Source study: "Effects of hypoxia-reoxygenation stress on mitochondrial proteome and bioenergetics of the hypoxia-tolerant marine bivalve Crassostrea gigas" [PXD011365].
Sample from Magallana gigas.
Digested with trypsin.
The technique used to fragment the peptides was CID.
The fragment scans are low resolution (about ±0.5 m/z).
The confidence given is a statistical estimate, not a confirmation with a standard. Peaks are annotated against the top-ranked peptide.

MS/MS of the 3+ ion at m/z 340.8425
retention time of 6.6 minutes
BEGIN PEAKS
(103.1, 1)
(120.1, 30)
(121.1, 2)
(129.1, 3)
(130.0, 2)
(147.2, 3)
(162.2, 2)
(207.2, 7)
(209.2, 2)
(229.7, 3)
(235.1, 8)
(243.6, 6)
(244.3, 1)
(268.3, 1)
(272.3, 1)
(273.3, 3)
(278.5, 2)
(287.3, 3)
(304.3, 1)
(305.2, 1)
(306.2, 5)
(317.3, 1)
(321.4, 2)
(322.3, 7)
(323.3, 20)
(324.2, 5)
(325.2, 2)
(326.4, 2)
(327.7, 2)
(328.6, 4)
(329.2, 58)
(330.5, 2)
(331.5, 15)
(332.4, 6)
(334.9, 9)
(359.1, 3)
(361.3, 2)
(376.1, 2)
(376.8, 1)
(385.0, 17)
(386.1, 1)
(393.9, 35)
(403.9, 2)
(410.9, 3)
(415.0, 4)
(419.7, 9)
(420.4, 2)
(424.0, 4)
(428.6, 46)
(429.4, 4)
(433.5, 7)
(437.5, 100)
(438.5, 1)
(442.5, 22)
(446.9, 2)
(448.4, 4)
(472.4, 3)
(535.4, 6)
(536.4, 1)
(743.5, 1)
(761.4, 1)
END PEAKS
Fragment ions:
y(8)++: 437.5
y(7)++: 393.9
Imm-F: 120.1
y(7)-H2O++: 385.0
p-H2O+++: 334.9
b(2): 235.1
a(2): 207.2
y(5): 535.4
b(4)++: 243.6
y(4): 448.4
y(1)-H2O: 129.1
y(1): 147.2
b(5)++: 287.3
y(5) isotope: 536.4
Leading candidate: FSNHSSTIK (firm, 99%)
Modified residues: none
Molecular formula: C44H69N13O15
Calculated mass: 1019.5036 Da
Intensity explained: 46%
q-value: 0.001
Neutral mass: 1019.506 Da